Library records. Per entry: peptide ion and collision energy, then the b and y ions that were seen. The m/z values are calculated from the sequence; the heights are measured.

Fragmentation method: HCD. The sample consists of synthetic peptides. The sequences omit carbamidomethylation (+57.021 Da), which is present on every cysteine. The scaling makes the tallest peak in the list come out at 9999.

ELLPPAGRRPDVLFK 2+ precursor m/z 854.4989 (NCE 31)
147.113[750] y1
243.134[3000] b2
294.181[750] y2
356.218[500] b3
407.265[500] y3
506.334[1750] y4
601.836[9999] b11^2
651.370[1000] b12^2
676.893[4499] y12^2
707.912[1500] b13^2
718.413[750] y6
733.436[500] y13^2
781.446[3249] b14^2
789.978[3999] y14^2
874.515[500] y7
990.584[750] b9
1202.664[500] b11
1352.780[750] y12

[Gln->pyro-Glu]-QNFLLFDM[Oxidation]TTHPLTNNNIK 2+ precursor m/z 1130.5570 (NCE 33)
147.113[1000] y1
226.082[200] b2
260.197[800] y2
373.151[9999] b3
374.240[700] y3
486.235[9101] b4
488.283[600] y4
599.319[3100] b5
602.326[800] y5
700.354[400] y12^2
703.373[1400] y6
746.387[500] b6
757.867[400] y13^2
816.457[400] y7
831.401[500] y14^2
861.414[200] b7
887.943[200] y15^2
913.510[6498] y8
944.485[200] y16^2
1050.569[1100] y9
1151.617[700] y10
1252.664[700] y11
1347.604[200] b11
1399.700[200] y12
1514.727[500] y13
1557.741[100] b13
1661.795[500] y14
1774.879[200] y15

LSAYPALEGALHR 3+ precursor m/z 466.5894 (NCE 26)
175.119[300] y1
201.123[1100] b2
272.160[200] b3
277.164[200] y5^2
312.178[400] y2
341.685[100] y6^2
398.227[300] y7^2
425.262[400] y3
433.746[200] y8^2
435.224[200] b4
482.272[9999] y9^2
496.299[200] y4
553.320[1800] y5
563.804[2099] y10^2
599.322[1000] y11^2
603.314[400] b6
642.838[1500] y12^2
682.363[1500] y6
795.447[900] y7
866.484[600] y8
963.537[1500] y9

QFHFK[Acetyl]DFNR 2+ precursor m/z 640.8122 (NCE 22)
175.119[200] y1
276.134[400] b2
289.162[300] y2
413.193[1500] b3
436.230[1999] y3
503.249[9999] y7^2
551.257[1200] y4
576.783[1300] y8^2
721.363[1899] y5
845.394[1000] b6
868.431[3100] y6
992.462[200] b7
1005.490[2500] y7

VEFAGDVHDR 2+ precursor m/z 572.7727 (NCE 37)
175.119[4899] y1
229.118[9999] b2
290.146[1300] y2
321.154[300] y5^2
349.664[1500] y6^2
376.187[1300] b3
385.183[1999] y7^2
427.205[2500] y3
428.203[300] b8^2
458.717[1000] y8^2
523.239[200] y9^2
526.273[7499] y4
619.272[100] b6
641.300[1400] y5
698.322[8598] y6
769.359[7900] y7
916.427[8197] y8
1045.470[1400] y9

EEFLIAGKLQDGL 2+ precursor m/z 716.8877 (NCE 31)
132.102[800] y1
189.123[800] y2
259.092[6899] b2
304.150[400] y3
406.161[7402] b3
432.209[900] y4
519.245[3000] b4
545.293[900] y5
632.329[600] b5
673.388[800] y6
703.366[300] b6
730.409[6098] y7
801.446[9999] y8
888.483[200] b8
914.531[5400] y9
1001.567[400] b9
1027.615[1500] y10
1129.625[300] b10
1174.683[600] y11
1244.652[100] b11

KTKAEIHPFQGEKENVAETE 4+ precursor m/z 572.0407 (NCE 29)
148.060[9999] y1
230.150[600] b2
249.108[7997] y2
358.245[300] b3
378.151[200] y3
404.737[1600] b7^2
453.264[600] b8^2
526.798[700] b9^2
541.954[200] b14^3
558.325[600] b5
579.969[1200] b15^3
590.827[800] b10^2
612.992[2199] b16^3
619.338[500] b11^2
636.671[2400] b17^3
643.306[100] y17^3
671.409[200] b6
679.685[3300] b18^3
683.859[1999] b12^2
713.367[1300] b19^3
747.907[600] b13^2
808.468[2099] b7
812.428[600] b14^2
869.450[400] b15^2
918.984[300] b16^2
954.502[200] b17^2

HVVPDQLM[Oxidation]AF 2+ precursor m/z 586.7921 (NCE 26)
166.086[3562] y1
237.123[5341] y2
336.203[3973] b3
338.674[2192] b6^2
384.159[3013] y3
395.216[9999] b7^2
497.243[548] y4
504.253[1781] b9^2
548.283[959] b5
676.341[6712] b6
789.425[7805] b7
837.381[1918] y7
936.461[6437] b8
1007.498[1918] b9

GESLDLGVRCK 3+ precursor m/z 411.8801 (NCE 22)
187.071[1500] b2
274.103[200] b3
310.171[200] y5^2
366.713[900] y6^2
424.226[1400] y7^2
463.245[100] y3
480.768[1000] y8^2
524.284[9999] y9^2
619.334[500] y5
732.419[200] y6
847.445[400] y7

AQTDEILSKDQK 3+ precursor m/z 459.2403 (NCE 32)
147.113[1600] y1
200.103[5698] b2
275.171[5097] y2
301.151[400] b3
303.166[700] y5^2
359.708[1100] y6^2
390.198[2900] y3
416.178[100] b4
416.250[1100] y7^2
480.772[1300] y8^2
518.293[1700] y4
538.285[1899] y9^2
545.220[400] b5
588.809[3701] y10^2
605.325[9999] y5
718.409[9999] y6
831.493[3000] y7
960.536[1600] y8
1075.563[500] y9